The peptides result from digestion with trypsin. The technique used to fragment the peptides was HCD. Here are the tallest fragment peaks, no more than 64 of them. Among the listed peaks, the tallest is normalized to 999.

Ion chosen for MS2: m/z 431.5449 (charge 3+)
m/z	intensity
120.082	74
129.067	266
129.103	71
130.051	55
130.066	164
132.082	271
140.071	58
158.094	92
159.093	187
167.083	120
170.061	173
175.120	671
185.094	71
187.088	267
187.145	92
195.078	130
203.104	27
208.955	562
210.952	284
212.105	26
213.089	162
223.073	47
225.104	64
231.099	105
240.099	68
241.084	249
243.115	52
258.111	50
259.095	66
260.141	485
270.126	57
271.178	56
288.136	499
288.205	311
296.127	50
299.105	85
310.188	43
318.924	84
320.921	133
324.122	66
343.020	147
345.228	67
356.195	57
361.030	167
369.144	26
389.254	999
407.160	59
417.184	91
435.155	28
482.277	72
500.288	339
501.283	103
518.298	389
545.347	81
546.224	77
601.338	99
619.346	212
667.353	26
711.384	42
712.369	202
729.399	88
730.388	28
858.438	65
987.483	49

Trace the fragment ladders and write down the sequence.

Precursor m/z = 431.5449, charge = 3+, neutral mass = 1291.613 Da.

y series, reading in from the C-terminus, initial value water plus a proton (19.018):
y1 175.120: +156.102 = R
y2 288.205: +113.085 = L/I
y3 389.254: +101.049 = T
y4 518.298: +129.044 = E
y5 619.346: +101.048 = T
From the last y ion to the whole peptide (MH+): 673.27 = a stretch of undetermined residues

b series | from N-terminus | start H+ (1.007):
b2 288.136: +287.129 = a gap, perhaps M + R, or T + W
b3 417.184: +129.048 = E
b4 546.224: +129.040 = E

The complement of y 619.346 lies 128.06 from b 546.224: Q

From these steps alone: <gap 287.129>EEQTETLR. Read L as L or I.

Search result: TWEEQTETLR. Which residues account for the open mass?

- TW: calculated 287.127, observed 287.129
The peptide's calculated mass is 1291.604 Da.

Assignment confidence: 99%
Identified fragments:
mz,ion
158.094,y1-NH3
159.093,imm W
175.120,y1
203.104,internal TE-CO
213.089,internal TE-H2O
231.099,internal TE
240.099,internal EQ-H2O
241.084,internal EE-H2O
258.111,internal EQ
259.095,internal EE
260.141,a2
270.126,b2-H2O
271.178,y2-NH3
288.136,b2
288.205,y2
389.254,y3
417.184,b3
500.288,y4-H2O
518.298,y4
546.224,b4
601.338,y5-H2O
619.346,y5
729.399,y6-H2O
858.438,y7-H2O
987.483,y8-H2O